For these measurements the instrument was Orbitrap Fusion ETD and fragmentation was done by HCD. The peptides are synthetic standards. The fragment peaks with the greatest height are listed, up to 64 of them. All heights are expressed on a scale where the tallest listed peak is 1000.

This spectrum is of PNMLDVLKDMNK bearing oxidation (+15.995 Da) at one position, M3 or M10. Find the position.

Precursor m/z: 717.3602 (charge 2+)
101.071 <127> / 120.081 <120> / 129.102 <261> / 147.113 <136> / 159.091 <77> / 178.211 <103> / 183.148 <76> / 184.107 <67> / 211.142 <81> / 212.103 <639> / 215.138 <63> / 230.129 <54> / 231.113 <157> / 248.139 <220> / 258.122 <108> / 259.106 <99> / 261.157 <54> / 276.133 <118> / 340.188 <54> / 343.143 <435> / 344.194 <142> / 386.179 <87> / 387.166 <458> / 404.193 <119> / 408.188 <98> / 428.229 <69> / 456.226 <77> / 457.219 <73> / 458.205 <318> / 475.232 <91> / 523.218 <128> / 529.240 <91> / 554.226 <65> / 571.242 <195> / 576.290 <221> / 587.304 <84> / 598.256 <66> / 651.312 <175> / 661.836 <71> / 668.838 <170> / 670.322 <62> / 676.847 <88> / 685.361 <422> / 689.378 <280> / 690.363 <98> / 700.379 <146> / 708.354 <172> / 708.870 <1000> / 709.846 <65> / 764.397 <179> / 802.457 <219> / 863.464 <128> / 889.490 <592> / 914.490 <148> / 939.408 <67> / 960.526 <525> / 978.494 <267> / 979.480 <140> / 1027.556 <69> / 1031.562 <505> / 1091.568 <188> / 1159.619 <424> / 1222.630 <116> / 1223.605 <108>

Compatible with b3 at 343.143, y8 at 978.494 and y9 at 1091.568: M10. Not compatible: M3. The site is M10: PNMLDVLKDM(ox)NK.

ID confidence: 99%
What each peak is:
* 129.10 = y1-18
* 147.11 = y1
* 184.11 = a2
* 212.10 = b2
* 261.16 = y2
* 343.14 = b3
* 344.19 = y3-64
* 408.19 = y3
* 428.23 = a4
* 456.23 = b4
* 523.22 = y4
* 554.23 = b5-17
* 651.31 = y5
* 668.84 = y11(2+)
* 670.32 = b6
* 685.36 = precursor-64(2+)
* 708.35 = precursor-18(2+)
* 764.40 = y6
* 863.46 = y7
* 914.49 = y8-64
* 978.49 = y8
* 1091.57 = y9
* 1222.63 = y10
* 1223.61 = b11-64